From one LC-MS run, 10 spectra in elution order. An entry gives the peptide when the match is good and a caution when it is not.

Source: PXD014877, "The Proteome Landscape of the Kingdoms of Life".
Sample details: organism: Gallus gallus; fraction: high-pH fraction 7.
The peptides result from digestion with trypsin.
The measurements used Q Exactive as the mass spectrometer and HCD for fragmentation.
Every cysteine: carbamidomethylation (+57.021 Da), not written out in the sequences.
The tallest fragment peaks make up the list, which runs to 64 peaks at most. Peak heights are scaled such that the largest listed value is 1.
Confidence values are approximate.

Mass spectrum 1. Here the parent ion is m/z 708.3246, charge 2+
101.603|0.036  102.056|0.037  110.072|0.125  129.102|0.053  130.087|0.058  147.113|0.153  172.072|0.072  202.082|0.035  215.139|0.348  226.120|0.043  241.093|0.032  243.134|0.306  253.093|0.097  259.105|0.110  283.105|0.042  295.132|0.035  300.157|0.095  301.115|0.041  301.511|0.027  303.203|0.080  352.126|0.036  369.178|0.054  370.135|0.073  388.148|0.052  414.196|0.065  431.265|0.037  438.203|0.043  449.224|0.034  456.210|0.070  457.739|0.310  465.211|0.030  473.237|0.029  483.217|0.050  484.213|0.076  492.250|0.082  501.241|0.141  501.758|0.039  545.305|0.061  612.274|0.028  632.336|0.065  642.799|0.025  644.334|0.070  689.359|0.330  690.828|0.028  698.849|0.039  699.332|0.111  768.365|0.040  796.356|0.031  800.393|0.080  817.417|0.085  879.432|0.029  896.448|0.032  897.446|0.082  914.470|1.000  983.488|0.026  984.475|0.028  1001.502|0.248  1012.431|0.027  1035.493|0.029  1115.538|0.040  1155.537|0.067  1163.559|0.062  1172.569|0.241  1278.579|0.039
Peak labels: 147.113 = y1, 1035.493 = y10, 1163.559 = y12, 1278.579 = y13, 253.093 = b2, 796.356 = b9, 1012.431 = b11, 129.102 = y1-H2O, 130.087 = y1-NH3, 768.365 = a9, 102.056 = imm E, 110.072 = imm H
What it could be:
  HDGAGTSGITDQEK 90%
Molecular formula: C56H90N18O25 | Monoisotopic mass: 1414.6325 Da | Mass error: +1.6 ppm | Order not fixed by the main ion series: G3-A4, G5-I9, T10-D11, Q12-E13

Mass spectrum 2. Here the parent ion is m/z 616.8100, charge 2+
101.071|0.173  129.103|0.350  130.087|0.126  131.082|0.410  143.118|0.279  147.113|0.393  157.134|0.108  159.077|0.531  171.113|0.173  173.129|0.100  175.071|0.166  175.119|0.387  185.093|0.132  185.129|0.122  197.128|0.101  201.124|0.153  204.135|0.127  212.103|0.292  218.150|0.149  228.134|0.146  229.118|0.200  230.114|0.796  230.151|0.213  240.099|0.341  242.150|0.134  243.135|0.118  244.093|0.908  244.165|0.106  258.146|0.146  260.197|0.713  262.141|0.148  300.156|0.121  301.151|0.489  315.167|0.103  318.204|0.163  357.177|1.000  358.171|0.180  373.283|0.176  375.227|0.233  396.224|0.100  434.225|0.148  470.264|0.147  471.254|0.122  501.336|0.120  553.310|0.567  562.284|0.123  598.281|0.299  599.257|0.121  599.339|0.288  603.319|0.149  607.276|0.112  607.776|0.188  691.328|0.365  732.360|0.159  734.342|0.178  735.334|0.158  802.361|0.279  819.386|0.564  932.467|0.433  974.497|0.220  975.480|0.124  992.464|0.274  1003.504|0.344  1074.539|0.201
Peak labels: 147.113 = y1, 204.135 = y2, 434.225 = y4, 562.284 = y5, 691.328 = y6, 819.386 = y7, 932.467 = y8, 1003.504 = y9, 1074.539 = y10, 159.077 = b2, 230.114 = b3, 301.151 = b4, 129.103 = y1-H2O, 130.087 = y1-NH3, 315.167 = y3-H2O, 802.361 = y7-NH3, 212.103 = b3-H2O, 396.224 = b5-H2O, 131.082 = a2, 101.071 = imm Q
What it could be:
  SAAAIQEQTEGK 99%
Molecular formula: C50H85N15O21 | Monoisotopic mass: 1231.6044 Da | Mass error: +0.8 ppm | Order not fixed by the main ion series: S1-A2, T9-E10

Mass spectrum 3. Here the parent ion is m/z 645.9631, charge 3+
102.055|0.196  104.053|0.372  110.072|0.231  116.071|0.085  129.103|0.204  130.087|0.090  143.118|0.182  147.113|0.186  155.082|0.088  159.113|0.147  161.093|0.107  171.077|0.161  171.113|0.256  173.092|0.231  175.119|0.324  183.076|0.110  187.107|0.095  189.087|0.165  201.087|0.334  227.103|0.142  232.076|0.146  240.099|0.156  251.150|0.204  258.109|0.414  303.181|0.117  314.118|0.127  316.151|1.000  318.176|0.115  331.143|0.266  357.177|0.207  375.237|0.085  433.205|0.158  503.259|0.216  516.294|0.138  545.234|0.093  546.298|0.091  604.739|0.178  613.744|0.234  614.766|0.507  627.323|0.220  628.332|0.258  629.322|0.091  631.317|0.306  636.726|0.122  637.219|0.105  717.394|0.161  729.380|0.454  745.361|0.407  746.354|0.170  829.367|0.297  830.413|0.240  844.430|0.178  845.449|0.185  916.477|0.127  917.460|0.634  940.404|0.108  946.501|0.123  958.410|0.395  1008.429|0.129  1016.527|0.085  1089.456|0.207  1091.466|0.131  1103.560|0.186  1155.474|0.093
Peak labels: 175.119 = y1, 303.181 = y2, 503.259 = y4, 631.317 = y6, 745.361 = y7, 844.430 = y8, 171.113 = b2, 143.118 = a2, 102.055 = imm E, 104.053 = imm M
What it could be:
  VAETAETNEM[+15.9949]VNGAAEQR 90%
Molecular formula: C76H126N24O33S | Monoisotopic mass: 1934.8640 Da | Mass error: +1.8 ppm | Order not fixed by the main ion series: V1-A2, E3-M10, G13-A14, A15-E16

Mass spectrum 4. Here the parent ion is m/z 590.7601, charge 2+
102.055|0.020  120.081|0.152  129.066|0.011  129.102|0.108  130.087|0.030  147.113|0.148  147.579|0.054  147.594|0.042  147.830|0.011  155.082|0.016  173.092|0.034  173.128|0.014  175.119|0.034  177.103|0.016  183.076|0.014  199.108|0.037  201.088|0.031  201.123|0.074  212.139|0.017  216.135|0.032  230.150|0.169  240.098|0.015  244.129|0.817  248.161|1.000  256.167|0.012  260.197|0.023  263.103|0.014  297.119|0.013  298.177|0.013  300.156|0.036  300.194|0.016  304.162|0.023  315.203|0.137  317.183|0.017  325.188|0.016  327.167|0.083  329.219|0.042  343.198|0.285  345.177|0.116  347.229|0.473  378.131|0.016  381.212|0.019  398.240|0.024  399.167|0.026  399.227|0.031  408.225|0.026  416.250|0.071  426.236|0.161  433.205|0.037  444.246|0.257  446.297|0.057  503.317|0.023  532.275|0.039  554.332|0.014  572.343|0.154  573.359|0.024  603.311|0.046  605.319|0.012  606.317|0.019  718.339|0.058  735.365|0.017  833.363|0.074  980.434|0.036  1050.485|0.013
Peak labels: 175.119 = y1, 304.162 = y2, 433.205 = y3, 532.275 = y4, 603.311 = y5, 718.339 = y6, 833.363 = y7, 980.434 = y8, 201.088 = b2, 183.076 = b2-H2O, 102.055 = a1, 173.092 = a2, 120.081 = imm F
What it could be:
  EAFDDAVEER 90%
Molecular formula: C49H73N13O21 | Monoisotopic mass: 1179.5044 Da | Mass error: +1.1 ppm | Order not fixed by the main ion series: E1-A2

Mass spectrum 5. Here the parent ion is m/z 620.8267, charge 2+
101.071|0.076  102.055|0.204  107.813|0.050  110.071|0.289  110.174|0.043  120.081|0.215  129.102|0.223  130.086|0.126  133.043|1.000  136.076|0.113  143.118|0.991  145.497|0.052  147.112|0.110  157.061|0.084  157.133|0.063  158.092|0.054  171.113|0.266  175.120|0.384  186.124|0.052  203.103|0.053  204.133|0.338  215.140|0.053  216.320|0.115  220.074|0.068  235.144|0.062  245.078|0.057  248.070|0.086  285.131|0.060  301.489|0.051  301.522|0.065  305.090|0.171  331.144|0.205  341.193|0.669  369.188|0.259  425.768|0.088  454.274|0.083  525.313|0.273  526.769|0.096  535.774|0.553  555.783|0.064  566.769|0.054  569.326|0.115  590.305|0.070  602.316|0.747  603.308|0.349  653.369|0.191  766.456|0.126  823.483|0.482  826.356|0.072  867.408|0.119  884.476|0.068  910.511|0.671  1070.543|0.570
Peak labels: 147.112 = y1, 204.133 = y2, 341.193 = y3, 454.274 = y4, 525.313 = y5, 653.369 = y6, 766.456 = y7, 823.483 = y8, 910.511 = y9, 1070.543 = y10, 535.774 = y10^2, 171.113 = b2, 331.144 = b3, 129.102 = y1-H2O, 130.086 = y1-NH3, 186.124 = y2-H2O, 526.769 = y10-H2O^2, 143.118 = a2, 220.074 = internal-CS-CO, 248.070 = internal-CS, 305.090 = internal-CSG, 101.071 = imm Q, 110.071 = imm H, 133.043 = imm C(cam)
What it could be:
  GICSGLQAIHGK 99%
Molecular formula: C52H89N17O16S | Monoisotopic mass: 1239.6394 Da | Mass error: -0.4 ppm | Order not fixed by the main ion series: G1-I2

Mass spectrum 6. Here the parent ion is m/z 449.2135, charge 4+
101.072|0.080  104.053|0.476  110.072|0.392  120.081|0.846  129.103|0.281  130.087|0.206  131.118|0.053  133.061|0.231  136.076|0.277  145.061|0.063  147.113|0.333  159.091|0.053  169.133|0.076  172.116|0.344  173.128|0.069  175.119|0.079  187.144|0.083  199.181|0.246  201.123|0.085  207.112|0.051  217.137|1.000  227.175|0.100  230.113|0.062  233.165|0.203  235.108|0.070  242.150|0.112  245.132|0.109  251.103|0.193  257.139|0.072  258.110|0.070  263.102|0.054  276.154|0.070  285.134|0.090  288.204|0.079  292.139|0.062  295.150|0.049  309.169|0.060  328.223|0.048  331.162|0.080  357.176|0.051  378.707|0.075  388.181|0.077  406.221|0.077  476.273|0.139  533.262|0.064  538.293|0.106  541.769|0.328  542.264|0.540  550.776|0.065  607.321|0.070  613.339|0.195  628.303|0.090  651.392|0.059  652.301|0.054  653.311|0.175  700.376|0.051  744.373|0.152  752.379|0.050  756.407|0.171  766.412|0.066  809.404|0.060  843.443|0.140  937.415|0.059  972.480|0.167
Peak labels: 147.113 = y1, 756.407 = y6, 378.707 = y6^2, 628.303 = y10^2, 129.103 = y1-H2O, 130.087 = y1-NH3, 233.165 = a2, 104.053 = imm M, 110.072 = imm H, 120.081 = imm F, 136.076 = imm Y
What it could be:
  LFDYM[+15.9949]NTHPEFHVK 60%

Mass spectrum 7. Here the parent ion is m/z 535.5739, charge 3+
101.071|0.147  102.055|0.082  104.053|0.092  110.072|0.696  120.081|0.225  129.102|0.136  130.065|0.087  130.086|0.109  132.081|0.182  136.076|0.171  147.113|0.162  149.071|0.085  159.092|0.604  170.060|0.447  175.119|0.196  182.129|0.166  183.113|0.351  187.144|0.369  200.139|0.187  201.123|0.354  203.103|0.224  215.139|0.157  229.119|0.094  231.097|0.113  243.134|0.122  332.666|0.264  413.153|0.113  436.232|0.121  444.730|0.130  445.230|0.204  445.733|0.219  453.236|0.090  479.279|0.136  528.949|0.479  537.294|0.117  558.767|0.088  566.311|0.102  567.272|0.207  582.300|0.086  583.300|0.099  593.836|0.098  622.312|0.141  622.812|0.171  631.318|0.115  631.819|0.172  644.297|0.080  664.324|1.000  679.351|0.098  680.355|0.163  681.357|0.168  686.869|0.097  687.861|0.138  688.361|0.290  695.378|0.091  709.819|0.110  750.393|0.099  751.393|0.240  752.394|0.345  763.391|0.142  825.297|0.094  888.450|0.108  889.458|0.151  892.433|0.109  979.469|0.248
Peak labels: 175.119 = y1, 436.232 = y3, 567.272 = y4, 664.324 = y5, 332.666 = y5^2, 763.391 = y6, 892.433 = y7, 979.469 = y8, 558.767 = y9^2, 644.297 = y11^2, 709.819 = y12^2, 825.297 = b7-NH3, 413.153 = b7-NH3^2, 102.055 = imm E, 104.053 = imm M, 110.072 = imm H, 120.081 = imm F, 159.092 = imm W
What it could be:
  WMNGHSEVPMNFR 99%
Molecular formula: C70H101N21O19S2 | Monoisotopic mass: 1603.7024 Da | Mass error: -1.6 ppm | Order not fixed by the main ion series: N3-G4, N11-F12

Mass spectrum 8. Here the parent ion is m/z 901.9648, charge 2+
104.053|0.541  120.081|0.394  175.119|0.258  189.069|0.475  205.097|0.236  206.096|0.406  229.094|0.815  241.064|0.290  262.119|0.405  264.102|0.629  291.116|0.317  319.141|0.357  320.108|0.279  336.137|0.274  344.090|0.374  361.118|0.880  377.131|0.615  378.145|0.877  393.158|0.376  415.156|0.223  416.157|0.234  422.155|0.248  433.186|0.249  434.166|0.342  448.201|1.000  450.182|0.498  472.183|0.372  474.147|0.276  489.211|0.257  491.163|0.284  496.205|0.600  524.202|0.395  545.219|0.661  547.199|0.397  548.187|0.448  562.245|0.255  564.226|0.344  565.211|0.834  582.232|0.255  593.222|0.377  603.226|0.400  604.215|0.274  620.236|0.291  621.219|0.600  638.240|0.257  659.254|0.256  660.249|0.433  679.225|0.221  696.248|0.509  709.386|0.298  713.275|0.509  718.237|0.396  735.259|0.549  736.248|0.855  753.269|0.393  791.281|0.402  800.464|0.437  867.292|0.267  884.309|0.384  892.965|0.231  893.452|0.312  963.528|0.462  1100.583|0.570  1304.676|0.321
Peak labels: 175.119 = y1, 800.464 = y8, 963.528 = y9, 1100.583 = y10, 1304.676 = y12, 709.386 = y13^2, 892.965 = precursor-H2O^2, 893.452 = precursor-NH3^2, 120.081 = imm F
What it could be:
  VGNDLGFHYTASGPLVR 90%
Molecular formula: C81H123N23O24 | Monoisotopic mass: 1801.9111 Da | Mass error: +2.2 ppm | Order not fixed by the main ion series: V1-D4, G6-F7, T10-V16

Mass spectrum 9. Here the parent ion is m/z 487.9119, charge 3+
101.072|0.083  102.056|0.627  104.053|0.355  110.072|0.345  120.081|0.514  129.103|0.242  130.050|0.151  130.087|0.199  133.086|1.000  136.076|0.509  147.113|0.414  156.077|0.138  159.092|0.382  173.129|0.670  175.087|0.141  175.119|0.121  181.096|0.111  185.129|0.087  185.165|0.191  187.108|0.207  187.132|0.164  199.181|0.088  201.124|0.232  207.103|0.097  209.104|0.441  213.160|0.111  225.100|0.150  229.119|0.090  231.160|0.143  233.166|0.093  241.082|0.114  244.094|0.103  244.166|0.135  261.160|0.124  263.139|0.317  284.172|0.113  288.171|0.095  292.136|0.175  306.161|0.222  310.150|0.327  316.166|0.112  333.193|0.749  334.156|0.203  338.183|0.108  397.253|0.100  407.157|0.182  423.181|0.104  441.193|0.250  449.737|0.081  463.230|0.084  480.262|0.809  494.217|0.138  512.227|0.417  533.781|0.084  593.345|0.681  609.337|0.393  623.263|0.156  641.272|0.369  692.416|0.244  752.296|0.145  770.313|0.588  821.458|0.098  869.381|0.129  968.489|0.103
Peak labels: 147.113 = y1, 333.193 = y2, 480.262 = y3, 593.345 = y4, 692.416 = y5, 821.458 = y6, 209.104 = b2, 310.150 = b3, 441.193 = b4, 512.227 = b5, 641.272 = b6, 770.313 = b7, 869.381 = b8, 129.103 = y1-H2O, 130.087 = y1-NH3, 316.166 = y2-NH3, 463.230 = y3-NH3, 423.181 = b4-H2O, 494.217 = b5-H2O, 623.263 = b6-H2O, 185.165 = internal-VI-CO, 201.124 = internal-EV-CO, 213.160 = internal-VI, 229.119 = internal-EV, 233.166 = internal-IF-CO, 261.160 = internal-IF, 306.161 = internal-FW-CO, 334.156 = internal-FW, 102.056 = imm E, 104.053 = imm M, 110.072 = imm H, 120.081 = imm F, 159.092 = imm W
What it could be:
  AHTMAEEVIFWK 98%
Molecular formula: C68H100N16O18S | Monoisotopic mass: 1460.7122 Da | Mass error: +1.1 ppm | Order not fixed by the main ion series: A1-H2

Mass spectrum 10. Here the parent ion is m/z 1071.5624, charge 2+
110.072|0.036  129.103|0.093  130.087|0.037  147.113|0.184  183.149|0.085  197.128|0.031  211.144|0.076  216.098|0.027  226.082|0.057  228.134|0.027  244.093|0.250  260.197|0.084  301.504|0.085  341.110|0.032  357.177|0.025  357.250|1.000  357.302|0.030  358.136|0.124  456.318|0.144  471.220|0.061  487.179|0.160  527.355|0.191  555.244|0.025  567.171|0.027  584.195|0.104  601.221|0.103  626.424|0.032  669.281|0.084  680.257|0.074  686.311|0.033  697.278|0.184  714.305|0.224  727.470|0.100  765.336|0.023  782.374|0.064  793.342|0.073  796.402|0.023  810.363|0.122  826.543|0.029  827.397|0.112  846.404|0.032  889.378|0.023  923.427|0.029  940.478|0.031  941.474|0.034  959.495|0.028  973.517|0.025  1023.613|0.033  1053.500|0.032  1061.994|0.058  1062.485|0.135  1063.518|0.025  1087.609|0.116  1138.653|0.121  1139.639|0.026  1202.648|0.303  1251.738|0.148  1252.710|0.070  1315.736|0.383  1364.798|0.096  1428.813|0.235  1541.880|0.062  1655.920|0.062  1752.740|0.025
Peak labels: 147.113 = y1, 260.197 = y2, 357.250 = y3, 456.318 = y4, 527.355 = y5, 626.424 = y6, 727.470 = y7, 826.543 = y8, 1087.609 = y10, 1202.648 = y11, 1315.736 = y12, 1428.813 = y13, 244.093 = b2, 358.136 = b3, 487.179 = b4, 601.221 = b5, 714.305 = b6, 827.397 = b7, 940.478 = b8, 129.103 = y1-H2O, 130.087 = y1-NH3, 1138.653 = y11-CH4SO, 1251.738 = y12-CH4SO, 226.082 = b2-H2O, 341.110 = b3-NH3, 584.195 = b5-NH3, 697.278 = b6-NH3, 810.363 = b7-NH3, 216.098 = a2, 686.311 = a6, 183.149 = internal-PL-CO, 197.128 = internal-VP, 211.144 = internal-PL, 228.134 = internal-NL, 357.177 = internal-ENL, 471.220 = internal-NENL, 941.474 = b8 iso1
What it could be:
  NENENLLLDNM[+15.9949]VTVAVPLK 99%
Molecular formula: C92H156N24O32S | Monoisotopic mass: 2141.1038 Da | Mass error: +3.0 ppm | Order not fixed by the main ion series: N1-E2, N10-M11